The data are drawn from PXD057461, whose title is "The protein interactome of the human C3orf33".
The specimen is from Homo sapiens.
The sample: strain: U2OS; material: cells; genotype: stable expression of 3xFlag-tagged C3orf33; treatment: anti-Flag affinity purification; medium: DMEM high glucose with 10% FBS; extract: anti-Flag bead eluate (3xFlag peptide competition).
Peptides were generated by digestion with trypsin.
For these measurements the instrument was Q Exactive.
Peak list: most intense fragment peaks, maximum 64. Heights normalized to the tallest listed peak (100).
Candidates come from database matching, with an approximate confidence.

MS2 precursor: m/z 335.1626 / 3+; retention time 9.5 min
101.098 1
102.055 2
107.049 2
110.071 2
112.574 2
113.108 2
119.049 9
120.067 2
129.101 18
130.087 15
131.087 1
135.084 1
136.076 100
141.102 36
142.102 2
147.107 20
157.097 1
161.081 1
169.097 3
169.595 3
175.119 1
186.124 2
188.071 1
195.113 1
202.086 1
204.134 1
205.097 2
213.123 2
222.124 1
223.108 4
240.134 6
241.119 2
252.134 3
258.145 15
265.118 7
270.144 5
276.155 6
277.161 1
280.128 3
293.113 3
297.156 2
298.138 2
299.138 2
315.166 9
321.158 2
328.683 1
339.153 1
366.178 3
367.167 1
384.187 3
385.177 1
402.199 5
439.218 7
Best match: (cam)-KESYYEK
Assignment confidence: 80%
Not ruled out: K(cam)ESYYEK, 5%
The doubt is over which residue is modified.
From protein: Protein C3orf33 (C3orf33, Q6P1S2)
Observed mass: 1002.466 Da
Interpreted peaks, taking the likeliest candidate: 102.055 E immonium | 129.101 y_1-H2O+ | 130.087 y_1-NH3+ | 136.076 Y immonium | 186.124 b_1+ | 258.145 y_2-H2O+ | 265.118 internal-YE-CO | 276.155 y_2+ | 293.113 internal-YE | 297.156 b_2-H2O+ | 298.138 b_2-NH3+ | 315.166 b_2+ | 384.187 b_3-H2O+ | 402.199 b_3+ | 439.218 y_3+